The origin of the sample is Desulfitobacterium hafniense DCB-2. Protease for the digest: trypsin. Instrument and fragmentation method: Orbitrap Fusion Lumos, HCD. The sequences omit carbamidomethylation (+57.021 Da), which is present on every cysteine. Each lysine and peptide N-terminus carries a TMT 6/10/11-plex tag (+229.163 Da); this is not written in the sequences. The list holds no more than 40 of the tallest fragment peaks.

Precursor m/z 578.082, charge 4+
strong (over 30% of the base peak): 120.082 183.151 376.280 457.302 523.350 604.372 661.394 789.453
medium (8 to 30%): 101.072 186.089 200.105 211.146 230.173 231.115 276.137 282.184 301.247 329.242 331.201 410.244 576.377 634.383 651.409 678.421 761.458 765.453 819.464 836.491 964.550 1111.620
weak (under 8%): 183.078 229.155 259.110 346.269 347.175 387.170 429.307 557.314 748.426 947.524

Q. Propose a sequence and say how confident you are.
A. VQFGQPIAQFQANQFK
Match probability: 99%

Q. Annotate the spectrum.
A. 101.072 Q immonium | 120.082 F immonium | 183.151 int. PI-CO | 186.089 int. GQ | 200.105 int. AQ | 211.146 int. PI | 230.173 whole tag | 276.137 int. QF | 282.184 int. PIA | 301.247 a1 | 329.242 b1 | 347.175 int. AQF | 376.280 y1 | 410.244 int. QPIA | 429.307 a2 | 457.302 b2 | 523.350 y2 | 557.314 int. PIAQF | 576.377 a3 | 604.372 b3 | 634.383 y3-NH3 | 651.409 y3 | 661.394 b4 | 748.426 y4-NH3 | 761.458 a5 | 765.453 y4 | 789.453 b5 | 819.464 y5-NH3 | 836.491 y5 | 947.524 y6-NH3 | 964.550 y6 | 1111.620 y7

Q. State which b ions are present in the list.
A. b1, b2, b3, b4 and b5.